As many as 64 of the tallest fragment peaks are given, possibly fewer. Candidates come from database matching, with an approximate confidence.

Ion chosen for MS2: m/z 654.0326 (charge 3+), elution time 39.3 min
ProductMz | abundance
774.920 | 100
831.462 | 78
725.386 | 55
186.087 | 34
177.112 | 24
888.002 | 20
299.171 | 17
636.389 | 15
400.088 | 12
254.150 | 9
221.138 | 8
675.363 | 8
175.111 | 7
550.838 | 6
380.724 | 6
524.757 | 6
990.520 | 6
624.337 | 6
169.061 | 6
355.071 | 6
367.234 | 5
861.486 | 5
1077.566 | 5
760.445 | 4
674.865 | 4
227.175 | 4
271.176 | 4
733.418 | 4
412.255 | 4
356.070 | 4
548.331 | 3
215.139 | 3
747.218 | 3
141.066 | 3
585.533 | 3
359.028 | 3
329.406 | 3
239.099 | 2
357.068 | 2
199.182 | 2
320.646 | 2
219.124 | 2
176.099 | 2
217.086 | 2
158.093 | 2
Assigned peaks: 158.09 = a2+, 169.06 = b2-NH3+, 186.09 = b2+, 199.18 = internal-II-CO, 227.18 = internal-II, 271.18 = a3+, 299.17 = b3+, 380.72 = y6++, 412.26 = b4+, 624.34 = y11++, 674.87 = y12++, 725.39 = y13++, 760.45 = y6+, 774.92 = y14++, 831.46 = y15++, 888.00 = y16++, 1077.57 = y9+
First choice: ANIIVTTAVTTDTTNLRR, 90%
Modifications: none; Mass error: +0.5 ppm; Backbone bonds with an ion: 8 of 17

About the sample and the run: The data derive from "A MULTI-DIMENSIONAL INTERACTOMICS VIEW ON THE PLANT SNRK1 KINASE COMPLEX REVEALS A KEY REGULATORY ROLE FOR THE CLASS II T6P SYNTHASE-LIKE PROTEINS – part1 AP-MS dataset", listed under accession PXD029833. Sample origin: Arabidopsis thaliana. GSrhino tag affinity purification on IgG magnetic beads from total protein extracts (some with DSP cross-linking or digitonin, or TAP), on-bead or in-solution Trypsin/Lys-C digestion, label-free LC-MS/MS on LTQ Orbitrap Velos or Q Exactive. Enzymatic digestion was performed using trypsin.